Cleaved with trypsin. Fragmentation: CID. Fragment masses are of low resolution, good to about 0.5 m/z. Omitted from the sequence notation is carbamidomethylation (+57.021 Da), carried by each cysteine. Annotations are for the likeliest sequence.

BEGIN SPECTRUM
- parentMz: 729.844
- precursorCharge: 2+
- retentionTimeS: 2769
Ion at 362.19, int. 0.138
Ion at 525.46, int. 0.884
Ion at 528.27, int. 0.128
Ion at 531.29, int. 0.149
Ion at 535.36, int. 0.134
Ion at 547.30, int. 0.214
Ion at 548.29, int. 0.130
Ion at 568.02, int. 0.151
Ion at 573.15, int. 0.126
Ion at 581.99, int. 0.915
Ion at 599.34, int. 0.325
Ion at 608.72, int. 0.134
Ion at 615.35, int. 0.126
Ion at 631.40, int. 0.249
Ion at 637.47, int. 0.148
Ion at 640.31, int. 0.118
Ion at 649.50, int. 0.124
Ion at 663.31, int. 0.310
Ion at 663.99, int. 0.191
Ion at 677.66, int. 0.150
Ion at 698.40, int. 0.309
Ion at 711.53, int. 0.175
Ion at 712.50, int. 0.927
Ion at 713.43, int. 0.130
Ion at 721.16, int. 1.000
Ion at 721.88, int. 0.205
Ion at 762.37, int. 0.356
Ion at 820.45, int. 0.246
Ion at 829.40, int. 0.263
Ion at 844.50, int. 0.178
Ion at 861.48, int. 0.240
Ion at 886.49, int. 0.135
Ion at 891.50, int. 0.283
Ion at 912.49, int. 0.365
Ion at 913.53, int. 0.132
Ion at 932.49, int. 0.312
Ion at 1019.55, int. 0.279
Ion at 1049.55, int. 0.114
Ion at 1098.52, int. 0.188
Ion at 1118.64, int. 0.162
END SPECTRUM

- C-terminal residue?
  Aspartate, D.

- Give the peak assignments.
  prec-H2O^2 (721.16); b7 (712.50); b11^2 (581.99); b10^2 (525.46); b9 (912.49); b12^2 (663.31); y4 (547.30); y7 (844.50); y11^2 (637.47); b9 iso1 (913.53); b7 iso1 (713.43); b6 (615.35); b10 (1049.55)

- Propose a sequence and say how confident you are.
  1. NAGDKEPTVHIYD | 0.98

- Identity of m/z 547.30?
  m/z 547.30 is assigned as y4, that is, the last 4 residues (HIYD), charge 1+.

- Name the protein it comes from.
  Uncharacterized lipoprotein YerH (yerH, O34629), residues 384 to 396.

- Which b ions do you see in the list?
  b6, b7, b9, b10, b11 and b12.